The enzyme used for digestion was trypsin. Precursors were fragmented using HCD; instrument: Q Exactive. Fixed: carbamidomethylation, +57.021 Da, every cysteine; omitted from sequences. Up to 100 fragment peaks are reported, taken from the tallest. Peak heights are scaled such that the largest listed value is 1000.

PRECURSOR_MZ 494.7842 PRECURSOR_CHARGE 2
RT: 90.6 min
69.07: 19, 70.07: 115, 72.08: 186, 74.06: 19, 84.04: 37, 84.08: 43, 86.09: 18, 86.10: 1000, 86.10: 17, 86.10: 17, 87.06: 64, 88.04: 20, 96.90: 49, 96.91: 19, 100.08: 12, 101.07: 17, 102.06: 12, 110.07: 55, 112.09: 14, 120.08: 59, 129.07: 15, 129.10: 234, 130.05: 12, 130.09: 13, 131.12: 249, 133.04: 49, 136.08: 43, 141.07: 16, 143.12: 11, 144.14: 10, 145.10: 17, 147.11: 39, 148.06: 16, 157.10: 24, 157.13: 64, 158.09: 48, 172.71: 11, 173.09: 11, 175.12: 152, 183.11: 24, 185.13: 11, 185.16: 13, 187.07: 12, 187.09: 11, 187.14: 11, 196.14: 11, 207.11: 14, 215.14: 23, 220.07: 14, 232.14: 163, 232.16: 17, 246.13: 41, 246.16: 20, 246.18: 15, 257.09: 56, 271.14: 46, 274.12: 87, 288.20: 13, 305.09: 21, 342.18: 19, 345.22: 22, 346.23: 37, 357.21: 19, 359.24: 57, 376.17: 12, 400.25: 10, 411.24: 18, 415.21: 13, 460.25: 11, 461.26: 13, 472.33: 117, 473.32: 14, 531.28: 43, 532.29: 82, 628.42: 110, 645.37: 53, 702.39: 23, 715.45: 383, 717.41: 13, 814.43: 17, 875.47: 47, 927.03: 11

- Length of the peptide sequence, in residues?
  The peptide is 9 residues long.

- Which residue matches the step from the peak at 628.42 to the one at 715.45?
  Here the gap is 87.03, a match for serine (S) with its residue mass of 87.03.

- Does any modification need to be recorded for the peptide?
  None.

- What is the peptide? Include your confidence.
  ICSGVILAR (prob. 0.99)

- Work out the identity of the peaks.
  72.08 → Imm-V
86.10 → Imm-L/I
112.09 → Imm-R-17
129.10 → GV-28 internal
133.04 → Imm-C(cam)
157.10 → GV internal
157.13 → LA-28 internal
158.09 → y1-17
175.12 → y1
185.13 → LA internal
246.13 → a2
246.16 → y2
274.12 → b2
305.09 → CSG internal
357.21 → SGVI internal
359.24 → y3
472.33 → y4
628.42 → y6
715.45 → y7
875.47 → y8